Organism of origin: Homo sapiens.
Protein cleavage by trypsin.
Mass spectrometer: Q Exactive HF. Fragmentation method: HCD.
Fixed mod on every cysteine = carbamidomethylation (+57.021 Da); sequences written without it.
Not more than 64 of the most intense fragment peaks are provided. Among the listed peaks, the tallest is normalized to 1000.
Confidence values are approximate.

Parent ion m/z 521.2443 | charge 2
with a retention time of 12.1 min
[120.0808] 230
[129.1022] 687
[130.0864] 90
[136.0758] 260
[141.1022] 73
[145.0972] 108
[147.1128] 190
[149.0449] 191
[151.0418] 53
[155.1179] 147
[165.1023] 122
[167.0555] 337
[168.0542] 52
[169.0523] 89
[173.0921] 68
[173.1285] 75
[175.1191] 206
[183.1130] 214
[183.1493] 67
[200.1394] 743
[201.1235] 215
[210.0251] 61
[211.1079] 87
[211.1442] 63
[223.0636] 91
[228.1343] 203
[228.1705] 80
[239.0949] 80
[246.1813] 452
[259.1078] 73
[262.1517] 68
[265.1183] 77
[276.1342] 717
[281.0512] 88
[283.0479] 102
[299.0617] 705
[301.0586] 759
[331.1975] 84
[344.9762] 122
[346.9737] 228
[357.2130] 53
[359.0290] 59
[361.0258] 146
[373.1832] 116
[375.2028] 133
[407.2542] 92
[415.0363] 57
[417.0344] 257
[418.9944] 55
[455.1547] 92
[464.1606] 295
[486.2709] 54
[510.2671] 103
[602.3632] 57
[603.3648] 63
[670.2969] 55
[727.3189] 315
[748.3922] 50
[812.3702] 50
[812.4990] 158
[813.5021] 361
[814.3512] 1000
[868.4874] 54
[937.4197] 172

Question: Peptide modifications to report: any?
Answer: Modifications to report: none.

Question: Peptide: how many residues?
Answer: The peptide is 9 residues long.

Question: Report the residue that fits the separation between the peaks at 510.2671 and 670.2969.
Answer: That is a gap of 160.0298, so it matches cysteine (C) with carbamidomethylation (residue mass 160.0306).

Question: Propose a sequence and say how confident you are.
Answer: NLSGCSFTR (99%)

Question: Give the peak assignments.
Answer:
120.08: Imm-F
175.12: y1+
200.14: a2+
211.11: b2-NH3+
228.13: b2+
510.27: y4+
670.30: y5+
727.32: y6+
814.35: y7+

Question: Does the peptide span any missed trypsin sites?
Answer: Count: 0.